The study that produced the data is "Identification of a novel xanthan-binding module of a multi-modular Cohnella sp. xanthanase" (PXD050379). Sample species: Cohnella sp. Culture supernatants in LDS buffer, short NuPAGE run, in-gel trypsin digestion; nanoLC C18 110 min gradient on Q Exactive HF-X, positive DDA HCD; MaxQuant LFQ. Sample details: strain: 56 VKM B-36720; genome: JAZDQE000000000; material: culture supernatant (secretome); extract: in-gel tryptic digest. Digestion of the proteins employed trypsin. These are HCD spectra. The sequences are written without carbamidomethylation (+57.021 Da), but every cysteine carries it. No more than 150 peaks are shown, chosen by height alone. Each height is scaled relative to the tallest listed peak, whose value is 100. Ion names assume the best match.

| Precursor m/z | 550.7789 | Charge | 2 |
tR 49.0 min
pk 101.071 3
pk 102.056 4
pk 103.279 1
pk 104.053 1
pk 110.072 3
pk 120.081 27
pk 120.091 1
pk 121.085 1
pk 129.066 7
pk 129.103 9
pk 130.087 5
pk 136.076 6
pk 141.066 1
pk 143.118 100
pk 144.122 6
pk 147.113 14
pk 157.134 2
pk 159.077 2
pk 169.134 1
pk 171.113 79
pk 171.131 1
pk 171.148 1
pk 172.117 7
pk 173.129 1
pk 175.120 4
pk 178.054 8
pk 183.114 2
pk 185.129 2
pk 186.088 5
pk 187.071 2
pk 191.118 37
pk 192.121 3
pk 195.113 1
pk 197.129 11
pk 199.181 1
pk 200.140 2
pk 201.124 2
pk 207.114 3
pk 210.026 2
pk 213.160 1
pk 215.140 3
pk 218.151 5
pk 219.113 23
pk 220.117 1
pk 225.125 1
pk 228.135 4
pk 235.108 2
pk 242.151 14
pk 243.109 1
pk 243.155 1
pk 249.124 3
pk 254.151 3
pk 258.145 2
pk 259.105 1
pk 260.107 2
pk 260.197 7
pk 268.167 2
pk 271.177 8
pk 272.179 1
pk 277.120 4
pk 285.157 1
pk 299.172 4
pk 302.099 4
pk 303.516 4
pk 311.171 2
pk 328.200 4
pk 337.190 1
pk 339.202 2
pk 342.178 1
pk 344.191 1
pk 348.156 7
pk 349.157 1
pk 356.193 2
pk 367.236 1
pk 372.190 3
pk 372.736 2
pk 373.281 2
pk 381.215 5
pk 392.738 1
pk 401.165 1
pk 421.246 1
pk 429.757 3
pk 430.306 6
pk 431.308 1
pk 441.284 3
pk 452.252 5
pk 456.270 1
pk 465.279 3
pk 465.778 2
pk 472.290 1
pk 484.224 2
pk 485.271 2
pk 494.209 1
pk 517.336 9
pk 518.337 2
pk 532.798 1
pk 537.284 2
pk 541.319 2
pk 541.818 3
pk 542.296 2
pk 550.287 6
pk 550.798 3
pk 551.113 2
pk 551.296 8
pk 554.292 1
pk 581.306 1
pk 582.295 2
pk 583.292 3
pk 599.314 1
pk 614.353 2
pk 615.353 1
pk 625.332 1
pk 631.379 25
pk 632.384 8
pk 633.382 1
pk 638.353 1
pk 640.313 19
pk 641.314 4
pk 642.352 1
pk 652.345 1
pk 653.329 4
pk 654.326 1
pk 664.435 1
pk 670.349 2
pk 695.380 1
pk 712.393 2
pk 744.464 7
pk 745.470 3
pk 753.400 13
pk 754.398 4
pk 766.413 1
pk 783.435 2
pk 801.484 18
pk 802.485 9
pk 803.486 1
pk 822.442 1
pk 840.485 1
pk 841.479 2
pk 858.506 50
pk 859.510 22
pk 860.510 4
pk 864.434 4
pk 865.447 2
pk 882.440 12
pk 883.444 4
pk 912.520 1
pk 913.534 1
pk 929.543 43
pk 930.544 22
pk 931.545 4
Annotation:
immonium E: 102.06
immonium M: 104.05
immonium F: 120.08
immonium F isotope: 121.09
y1-H2O: 129.10
y1-NH3: 130.09
immonium Y: 136.08
y1: 147.11
a2: 191.12
a2 isotope: 192.12
y2-H2O: 200.14
y2-NH3: 201.12
y2: 218.15
b2: 219.11
b2 isotope: 220.12
int(GMA): 260.11
b3: 348.16
b3 isotope: 349.16
y3: 381.22
y4: 452.25
y5: 583.29
y6: 640.31
y6 isotope: 641.31
y7: 753.40
y7 isotope: 754.40
y8-H2O: 864.43
y8: 882.44
y8 isotope: 883.44
Rank 1: AFEIGMAYAK
Reliability: confident
Other candidates: none
Calculated monoisotopic mass: 1099.5372 Da; Precursor error: +5.5 ppm; Share of listed intensity explained: 25%; Observed mass: 1099.543 Da; Order taken from the database: A1-F2
Probably mixed in: GLAGGLNSGLLK, 2+, precursor 550.33. Ions: b2 171.11, b3 242.15, y2 260.20, b4 299.17, b5 356.19, y3 373.28, y4 430.31, y5 517.34, y6 631.38, b8 670.35, y7 744.46, y8 801.48, y9 858.51, y10 929.54